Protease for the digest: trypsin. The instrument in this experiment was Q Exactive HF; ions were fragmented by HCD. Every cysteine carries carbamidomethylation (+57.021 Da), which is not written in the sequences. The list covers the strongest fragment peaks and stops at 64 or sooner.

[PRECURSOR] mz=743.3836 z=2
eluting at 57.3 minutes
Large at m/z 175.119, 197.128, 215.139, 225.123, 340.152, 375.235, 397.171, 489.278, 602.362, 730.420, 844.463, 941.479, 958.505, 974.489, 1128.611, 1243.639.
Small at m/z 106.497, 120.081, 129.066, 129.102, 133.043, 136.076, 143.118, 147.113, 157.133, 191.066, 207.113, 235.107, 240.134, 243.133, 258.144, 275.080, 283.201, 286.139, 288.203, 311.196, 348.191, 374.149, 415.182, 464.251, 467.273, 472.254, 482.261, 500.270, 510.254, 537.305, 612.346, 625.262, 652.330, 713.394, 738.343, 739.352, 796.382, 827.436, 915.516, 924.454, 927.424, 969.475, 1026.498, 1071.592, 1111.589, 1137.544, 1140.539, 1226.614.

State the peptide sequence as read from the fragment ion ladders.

From precursor m/z 743.3836 and charge 2+, the neutral mass comes to 1484.753 Da.

Series: y; read from: C-terminus; start: water plus a proton (19.018):
y1 175.119: +156.101 = R
y2 288.203: +113.084 = L/I
y3 375.235: +87.032 = S
y4 489.278: +114.043 = N
y5 602.362: +113.084 = L/I
y6 730.420: +128.058 = Q
y7 844.463: +114.043 = N
y8 958.505: +114.042 = N
y9 1071.592: +113.087 = L/I
y10 1128.611: +57.019 = G
y11 1243.639: +115.028 = D
Beyond the last y ion, up to the whole peptide (MH+): 242.12 = maybe E + L/I, or K + N, or N + Q; order not shown

b fragments, read from the N-terminus, starting with one proton (1.007):
b2 243.133: +242.126 = maybe E + L/I, or K + N; order not shown
b4 415.182: +172.049 = maybe D + G; order not shown

These singly charged ions give only part of the sequence: [gap 242.126]DGLNNQLNSLR. L = Leu or Ile.

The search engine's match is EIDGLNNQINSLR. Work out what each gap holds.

- EI: calculated 242.127, observed 242.126
The whole peptide comes to 1484.758 Da, against 1484.753 measured.

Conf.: 99%
Ion assignments:
| m/z | ion |
|---|---|
| 175.119 | y1 |
| 215.139 | a2 |
| 225.123 | b2-H2O |
| 243.133 | b2 |
| 286.139 | IDG internal |
| 288.203 | y2 |
| 340.152 | b3-H2O |
| 375.235 | y3 |
| 397.171 | b4-H2O |
| 415.182 | b4 |
| 472.254 | y4-NH3 |
| 489.278 | y4 |
| 510.254 | b5-H2O |
| 602.362 | y5 |
| 713.394 | y6-NH3 |
| 730.420 | y6 |
| 738.343 | b7-H2O |
| 827.436 | y7-NH3 |
| 844.463 | y7 |
| 941.479 | y8-NH3 |
| 958.505 | y8 |
| 1071.592 | y9 |
| 1111.589 | y10-NH3 |
| 1128.611 | y10 |
| 1226.614 | y11-NH3 |
| 1243.639 | y11 |